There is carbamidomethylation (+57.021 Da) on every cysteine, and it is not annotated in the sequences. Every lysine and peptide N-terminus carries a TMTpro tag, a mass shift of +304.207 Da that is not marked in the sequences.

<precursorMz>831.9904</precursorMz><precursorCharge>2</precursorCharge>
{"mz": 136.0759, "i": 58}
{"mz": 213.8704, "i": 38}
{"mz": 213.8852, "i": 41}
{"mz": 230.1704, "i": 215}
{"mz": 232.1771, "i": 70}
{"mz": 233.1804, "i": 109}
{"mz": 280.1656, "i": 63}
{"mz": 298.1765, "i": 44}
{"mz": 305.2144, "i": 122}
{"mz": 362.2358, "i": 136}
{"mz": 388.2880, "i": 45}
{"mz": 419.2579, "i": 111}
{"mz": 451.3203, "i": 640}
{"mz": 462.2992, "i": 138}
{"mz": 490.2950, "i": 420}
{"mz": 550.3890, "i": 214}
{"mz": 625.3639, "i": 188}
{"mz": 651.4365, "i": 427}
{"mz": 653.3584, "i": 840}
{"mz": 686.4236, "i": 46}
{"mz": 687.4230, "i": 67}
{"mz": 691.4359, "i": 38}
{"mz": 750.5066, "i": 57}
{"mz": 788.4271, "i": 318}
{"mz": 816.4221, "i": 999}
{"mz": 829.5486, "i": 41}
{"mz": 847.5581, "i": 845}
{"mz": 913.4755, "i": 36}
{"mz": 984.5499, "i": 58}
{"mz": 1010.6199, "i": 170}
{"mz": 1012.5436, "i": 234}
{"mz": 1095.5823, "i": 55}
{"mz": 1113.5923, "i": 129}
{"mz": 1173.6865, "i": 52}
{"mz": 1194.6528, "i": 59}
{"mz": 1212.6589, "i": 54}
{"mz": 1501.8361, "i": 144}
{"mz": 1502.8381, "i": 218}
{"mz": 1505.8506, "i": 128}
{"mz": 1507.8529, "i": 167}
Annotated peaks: {"816.4221": "b5", "847.5581": "y5", "653.3584": "b4", "451.3203": "y1", "651.4365": "y3", "490.2950": "b3", "788.4271": "a5", "1012.5436": "b7", "550.3890": "y2", "625.3639": "a4", "1010.6199": "y6", "462.2992": "a3", "362.2358": "b1", "1113.5923": "b8", "305.2144": "intact tag", "419.2579": "b2", "280.1656": "int(PVT-H2O)", "1194.6528": "b9-H2O", "984.5499": "a7", "136.0759": "Y immonium", "750.5066": "y4", "1095.5823": "b8-H2O", "1212.6589": "b9", "1173.6865": "y7", "298.1765": "int(PVT)", "829.5486": "y5-H2O", "913.4755": "b6"}
Possible peptides:
1. GGAYYPVTVK | 99%
Modifications: only the fixed ones
Molecular formula: C66[13C]14H125N13[15N]4O20
Calculated mass: 1661.9638 Da
Intensity explained: 83%
Backbone bonds with an ion: 9 of 9
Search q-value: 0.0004
Observed mass: 1661.966 Da
Order taken from the database: none

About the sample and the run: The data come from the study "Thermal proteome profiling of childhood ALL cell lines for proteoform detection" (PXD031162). The sample originates from Homo sapiens. Conditions of this sample: material: cells; health: childhood B cell precursor acute lymphoblastic leukemia; extract: soluble protein after heat treatment; fraction: 56. Cleaved with trypsin. Setup: Q Exactive HF, HCD.